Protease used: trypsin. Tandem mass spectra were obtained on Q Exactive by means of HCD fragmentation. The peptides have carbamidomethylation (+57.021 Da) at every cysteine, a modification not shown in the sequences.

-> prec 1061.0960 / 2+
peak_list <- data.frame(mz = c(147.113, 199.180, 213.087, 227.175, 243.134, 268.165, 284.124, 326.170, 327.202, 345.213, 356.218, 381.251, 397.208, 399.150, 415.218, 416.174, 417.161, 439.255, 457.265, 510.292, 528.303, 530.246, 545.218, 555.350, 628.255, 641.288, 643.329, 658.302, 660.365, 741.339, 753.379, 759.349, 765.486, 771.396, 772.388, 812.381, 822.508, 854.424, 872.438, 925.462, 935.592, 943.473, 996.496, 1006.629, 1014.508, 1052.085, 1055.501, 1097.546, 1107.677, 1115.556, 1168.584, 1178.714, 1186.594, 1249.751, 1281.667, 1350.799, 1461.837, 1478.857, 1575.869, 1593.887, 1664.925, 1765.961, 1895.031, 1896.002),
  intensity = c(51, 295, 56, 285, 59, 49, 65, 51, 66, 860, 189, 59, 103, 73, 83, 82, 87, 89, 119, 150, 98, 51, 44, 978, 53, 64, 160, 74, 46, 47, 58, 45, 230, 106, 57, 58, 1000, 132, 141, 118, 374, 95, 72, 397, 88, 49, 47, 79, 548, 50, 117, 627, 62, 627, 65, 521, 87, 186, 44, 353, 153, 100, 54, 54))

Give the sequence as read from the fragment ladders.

The precursor sits at m/z 1061.0960 with charge 2+, so the neutral mass is 2120.177 Da.

The y series goes from the C-terminus, and its starting value is water plus a proton (19.018):
y1 147.113: +128.095 = K
y3 345.213: +198.100 = a gap that could be P + T
y5 555.350: +210.137 = a gap that could be L/I + P
y7 765.486: +210.136 = a gap that could be L/I + P
y8 822.508: +57.022 = G
y9 935.592: +113.084 = L/I
y10 1006.629: +71.037 = A
y11 1107.677: +101.048 = T
y12 1178.714: +71.037 = A
y13 1249.751: +71.037 = A
y14 1350.799: +101.048 = T
y15 1478.857: +128.058 = Q
y16 1593.887: +115.030 = D
y17 1664.925: +71.038 = A
y18 1765.961: +101.036 = T
Gap from the last y ion to MH+: 355.22 = residues left unassigned

Stepping through the b ions from the N-terminus, beginning from a proton (1.007):
b2 227.175: +226.168 = possibly L/I + L/I
b3 356.218: +129.043 = E
b4 457.265: +101.047 = T
b5 528.303: +71.038 = A
b6 643.329: +115.026 = D
b7 771.396: +128.067 = Q
b8 872.438: +101.042 = T
b9 943.473: +71.035 = A
b10 1014.508: +71.035 = A
b11 1115.556: +101.048 = T
b12 1186.594: +71.038 = A

These steps get as far as <226.168>ETADQTAATALG<210.136><210.137><198.100>K, leaving the gaps open. L = Leu or Ile.

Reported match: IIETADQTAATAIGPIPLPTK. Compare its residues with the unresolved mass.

The gap of 226.168 is II, calculated 226.168.
The gap of 210.136 is PI, calculated 210.137.
The gap of 210.137 is PL, calculated 210.137.
The gap of 198.100 is PT, calculated 198.100.
Its calculated mass is 2120.173 Da, and the precursor gives 2120.177.

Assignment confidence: very high
Interpreted peaks:
m/z 147.113: y1+
m/z 345.213: y3+
m/z 555.350: y5+
m/z 765.486: y7+
m/z 822.508: y8+
m/z 935.592: y9+
m/z 1006.629: y10+
m/z 1107.677: y11+
m/z 1178.714: y12+
m/z 1249.751: y13+
m/z 1350.799: y14+
m/z 1478.857: y15+
m/z 1593.887: y16+
m/z 1664.925: y17+
m/z 1765.961: y18+
m/z 227.175: b2+
m/z 356.218: b3+
m/z 457.265: b4+
m/z 528.303: b5+
m/z 643.329: b6+
m/z 771.396: b7+
m/z 872.438: b8+
m/z 943.473: b9+
m/z 1014.508: b10+
m/z 1115.556: b11+
m/z 1186.594: b12+
m/z 327.202: y3-H2O+
m/z 1461.837: y15-NH3+
m/z 1575.869: y16-H2O+
m/z 439.255: b4-H2O+
m/z 510.292: b5-H2O+
m/z 753.379: b7-H2O+
m/z 854.424: b8-H2O+
m/z 925.462: b9-H2O+
m/z 996.496: b10-H2O+
m/z 1097.546: b11-H2O+
m/z 1168.584: b12-H2O+
m/z 1281.667: b13-H2O+
m/z 199.180: a2+
m/z 1052.085: prec-H2O++
m/z 243.134: int(IE)
m/z 268.165: int(IGP)
m/z 381.251: int(IGPI)
m/z 415.218: int(IETA)
m/z 417.161: int(ETAD)